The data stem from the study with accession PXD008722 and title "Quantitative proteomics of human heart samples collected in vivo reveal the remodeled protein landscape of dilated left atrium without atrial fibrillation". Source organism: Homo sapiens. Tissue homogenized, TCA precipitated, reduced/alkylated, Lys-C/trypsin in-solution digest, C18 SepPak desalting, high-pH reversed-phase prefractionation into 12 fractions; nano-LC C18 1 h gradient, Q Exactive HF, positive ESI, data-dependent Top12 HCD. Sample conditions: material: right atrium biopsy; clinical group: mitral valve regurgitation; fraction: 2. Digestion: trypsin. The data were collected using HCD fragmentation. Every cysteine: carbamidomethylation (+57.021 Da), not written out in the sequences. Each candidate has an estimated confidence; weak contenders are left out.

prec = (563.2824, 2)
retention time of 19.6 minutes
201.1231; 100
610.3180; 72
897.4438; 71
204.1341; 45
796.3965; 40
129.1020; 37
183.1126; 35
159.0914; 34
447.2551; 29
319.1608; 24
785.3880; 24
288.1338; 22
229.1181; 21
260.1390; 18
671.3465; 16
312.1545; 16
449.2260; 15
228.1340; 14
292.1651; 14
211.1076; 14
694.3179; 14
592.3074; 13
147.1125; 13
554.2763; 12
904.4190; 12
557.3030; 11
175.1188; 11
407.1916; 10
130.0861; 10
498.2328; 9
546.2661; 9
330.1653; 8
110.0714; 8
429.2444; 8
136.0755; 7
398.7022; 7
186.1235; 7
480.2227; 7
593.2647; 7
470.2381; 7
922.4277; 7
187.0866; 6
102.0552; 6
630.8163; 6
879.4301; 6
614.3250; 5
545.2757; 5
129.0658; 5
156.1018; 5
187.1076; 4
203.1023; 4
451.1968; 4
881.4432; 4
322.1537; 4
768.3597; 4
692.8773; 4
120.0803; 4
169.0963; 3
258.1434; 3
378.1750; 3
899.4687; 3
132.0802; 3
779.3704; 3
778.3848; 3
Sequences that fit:
* EVTWYKDGK (0.99)
Modified residues: none
Chemical formula: C52H76N12O16
Monoisotopic mass: 1124.5502 Da
Mass error: +0.0 ppm
Bonds covered: 7 of 8
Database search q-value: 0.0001
Measured neutral mass: 1124.550 Da
Order not shown by the fragments: E1-V2
Marked peaks: a1+ = 102.0552; y1-H2O+ = 129.1020; y1-NH3+ = 130.0861; imm. Y = 136.0755; y1+ = 147.1125; imm. W = 159.0914; y2-H2O+ = 186.1235; y2-NH3+ = 187.1076; a2+ = 201.1231; y2+ = 204.1341; b2-H2O+ = 211.1076; b2+ = 229.1181; int TW-CO = 260.1390; int TW = 288.1338; int YK = 292.1651; b3-H2O+ = 312.1545; y3+ = 319.1608; b3+ = 330.1653; y6++ = 398.7022; int YKD = 407.1916; y4-H2O+ = 429.2444; y4+ = 447.2551; y7++ = 449.2260; int TWY = 451.1968; b4-H2O+ = 498.2328; p-H2O++ = 554.2763; y5-H2O+ = 592.3074; y5+ = 610.3180; y6-H2O+ = 778.3848; y6-NH3+ = 779.3704; y6+ = 796.3965; y7-H2O+ = 879.4301; y7+ = 897.4438; b7-H2O+ = 904.4190; b7+ = 922.4277